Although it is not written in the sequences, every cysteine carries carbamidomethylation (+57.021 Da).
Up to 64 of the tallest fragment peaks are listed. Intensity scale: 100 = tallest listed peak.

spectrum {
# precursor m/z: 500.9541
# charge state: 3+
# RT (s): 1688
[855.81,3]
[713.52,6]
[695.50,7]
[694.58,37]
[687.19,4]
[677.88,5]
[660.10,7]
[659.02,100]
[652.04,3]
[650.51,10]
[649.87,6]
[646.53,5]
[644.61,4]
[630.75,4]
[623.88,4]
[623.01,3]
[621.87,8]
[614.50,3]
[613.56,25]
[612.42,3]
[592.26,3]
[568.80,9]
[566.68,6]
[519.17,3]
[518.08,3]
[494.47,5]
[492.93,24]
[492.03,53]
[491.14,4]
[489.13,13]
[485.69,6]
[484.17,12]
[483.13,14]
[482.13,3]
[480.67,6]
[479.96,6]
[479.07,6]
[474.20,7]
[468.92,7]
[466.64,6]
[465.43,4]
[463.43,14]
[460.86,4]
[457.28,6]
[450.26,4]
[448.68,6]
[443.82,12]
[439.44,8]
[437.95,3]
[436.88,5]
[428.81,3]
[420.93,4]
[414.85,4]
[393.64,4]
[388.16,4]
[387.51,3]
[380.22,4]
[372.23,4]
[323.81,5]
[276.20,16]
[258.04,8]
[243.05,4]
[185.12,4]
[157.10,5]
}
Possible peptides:
1) LAGEKLNEKLEEK | 0.99
Modifications: none; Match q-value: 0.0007; Observed mass: 1499.840 Da; Order not shown by the fragments: G3-L6, N7-K9, L10-E11, E12-K13
Fragment annotation: y2 (276.20) | y11 2+ (659.02) | y12 2+ (694.58) | y12 3+ (463.43) | b2 (185.12) | b6 (612.42) | b9 2+ (492.03) | b11 2+ (613.56) | b9-H2O 2+ (483.13) | a2 (157.10)

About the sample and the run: The digest was prepared with trypsin. The instrument was Orbitrap Fusion, and the fragmentation method was CID. The fragment scans are low resolution (about ±0.5 m/z).